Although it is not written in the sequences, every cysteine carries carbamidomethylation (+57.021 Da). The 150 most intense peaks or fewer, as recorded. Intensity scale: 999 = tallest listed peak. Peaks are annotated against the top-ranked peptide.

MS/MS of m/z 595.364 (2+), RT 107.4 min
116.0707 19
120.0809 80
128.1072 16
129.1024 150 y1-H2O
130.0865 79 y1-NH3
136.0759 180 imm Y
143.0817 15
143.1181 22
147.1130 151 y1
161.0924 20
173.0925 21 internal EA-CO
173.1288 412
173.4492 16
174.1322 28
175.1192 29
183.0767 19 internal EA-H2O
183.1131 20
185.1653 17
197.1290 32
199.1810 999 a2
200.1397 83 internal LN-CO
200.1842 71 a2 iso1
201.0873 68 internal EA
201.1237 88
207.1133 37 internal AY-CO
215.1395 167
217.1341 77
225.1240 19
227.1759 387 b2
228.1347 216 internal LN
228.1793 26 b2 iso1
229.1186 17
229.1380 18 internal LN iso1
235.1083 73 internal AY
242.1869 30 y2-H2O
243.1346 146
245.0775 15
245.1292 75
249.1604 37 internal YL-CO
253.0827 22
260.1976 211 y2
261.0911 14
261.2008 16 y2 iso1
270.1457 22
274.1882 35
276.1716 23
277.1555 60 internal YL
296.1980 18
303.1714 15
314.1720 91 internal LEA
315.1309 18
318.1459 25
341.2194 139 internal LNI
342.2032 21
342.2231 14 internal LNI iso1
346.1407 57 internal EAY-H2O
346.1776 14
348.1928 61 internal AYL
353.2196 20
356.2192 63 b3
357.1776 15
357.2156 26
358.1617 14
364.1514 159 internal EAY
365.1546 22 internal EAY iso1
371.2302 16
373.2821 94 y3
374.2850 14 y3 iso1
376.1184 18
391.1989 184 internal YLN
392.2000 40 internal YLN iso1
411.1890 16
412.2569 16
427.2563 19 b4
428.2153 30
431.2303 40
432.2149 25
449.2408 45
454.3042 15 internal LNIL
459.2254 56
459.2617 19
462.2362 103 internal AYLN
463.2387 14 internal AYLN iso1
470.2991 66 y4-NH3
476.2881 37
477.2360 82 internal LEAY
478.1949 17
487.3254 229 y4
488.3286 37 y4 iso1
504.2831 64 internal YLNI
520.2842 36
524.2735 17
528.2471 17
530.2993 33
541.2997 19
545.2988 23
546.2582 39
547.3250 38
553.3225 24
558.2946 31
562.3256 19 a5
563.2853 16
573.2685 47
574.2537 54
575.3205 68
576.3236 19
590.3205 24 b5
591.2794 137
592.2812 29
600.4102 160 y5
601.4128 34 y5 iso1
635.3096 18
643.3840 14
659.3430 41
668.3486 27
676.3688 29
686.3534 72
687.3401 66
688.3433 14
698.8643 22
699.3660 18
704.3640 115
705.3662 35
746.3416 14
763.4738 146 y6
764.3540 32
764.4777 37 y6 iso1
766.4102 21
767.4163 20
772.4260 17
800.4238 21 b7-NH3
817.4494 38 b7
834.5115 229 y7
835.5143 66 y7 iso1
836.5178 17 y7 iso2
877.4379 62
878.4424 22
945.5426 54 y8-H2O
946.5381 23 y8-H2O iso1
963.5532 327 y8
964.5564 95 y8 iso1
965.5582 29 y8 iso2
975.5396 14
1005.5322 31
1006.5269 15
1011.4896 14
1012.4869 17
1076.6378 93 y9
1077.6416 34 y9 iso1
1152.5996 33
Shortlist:
1) ILEAYLNILK 0.99
Mods: none
Chemical formula: C57H96N12O15
Calculated mass: 1188.7118 Da
Bond coverage: 9 of 9
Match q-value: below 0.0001
Source protein: Polysaccharide chain length determinant N-terminal domain-containing protein (HMPREF0397_1961, D5RFH6)
Species: Fusobacterium nucleatum
Precursor neutral mass: 1188.713 Da
Order not shown by the fragments: none
Probably co-isolated: EIGVIASVDEVDAIGHR/3 at m/z 593.98, with 175.12 [y1]; 243.13 [b2]; 553.32 [y5]; 668.35 [y6]; 767.42 [y7]; 1011.49 [y9]

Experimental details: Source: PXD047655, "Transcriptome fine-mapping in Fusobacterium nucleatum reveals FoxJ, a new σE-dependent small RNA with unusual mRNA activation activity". Sample organism: Fusobacterium nucleatum subsp. nucleatum ATCC 23726. Recorded for this sample: strain: ATCC 23726; material: cells; genome: NZ_CP028109.1. Enzyme: trypsin. Data were collected with HCD fragmentation on Orbitrap Fusion.